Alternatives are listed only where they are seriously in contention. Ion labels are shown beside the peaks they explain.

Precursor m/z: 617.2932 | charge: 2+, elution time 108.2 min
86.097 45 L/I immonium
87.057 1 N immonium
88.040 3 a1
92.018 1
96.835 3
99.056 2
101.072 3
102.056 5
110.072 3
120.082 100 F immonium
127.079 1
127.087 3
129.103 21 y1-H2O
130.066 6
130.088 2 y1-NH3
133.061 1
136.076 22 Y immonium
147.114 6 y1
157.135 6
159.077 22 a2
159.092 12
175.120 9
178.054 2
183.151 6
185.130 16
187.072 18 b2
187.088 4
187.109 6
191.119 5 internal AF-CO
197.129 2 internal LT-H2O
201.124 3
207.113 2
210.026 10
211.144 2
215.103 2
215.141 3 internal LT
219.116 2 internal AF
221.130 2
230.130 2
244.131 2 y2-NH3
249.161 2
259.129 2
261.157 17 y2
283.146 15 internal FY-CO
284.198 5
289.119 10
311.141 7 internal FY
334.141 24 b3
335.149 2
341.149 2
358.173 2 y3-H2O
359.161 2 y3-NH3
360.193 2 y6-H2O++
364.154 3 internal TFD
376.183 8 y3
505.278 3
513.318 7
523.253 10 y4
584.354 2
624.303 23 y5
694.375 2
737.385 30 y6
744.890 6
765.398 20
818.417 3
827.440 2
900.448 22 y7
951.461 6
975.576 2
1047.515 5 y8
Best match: DAFYLTFDNK [fairly high] / DAFYITFDNK [very low]
These differ only by I and L, which have the same mass.
Modifications: none | Formula: C58H80N12O18 | Calculated monoisotopic mass: 1232.5714 Da | Share of listed intensity explained: 69% | Cleavages seen: 8 of 9 | Neutral mass: 1232.572 Da | Order taken from the database: D1-A2

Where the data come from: Peptides were generated by digestion with trypsin. Spectrometer: Q Exactive.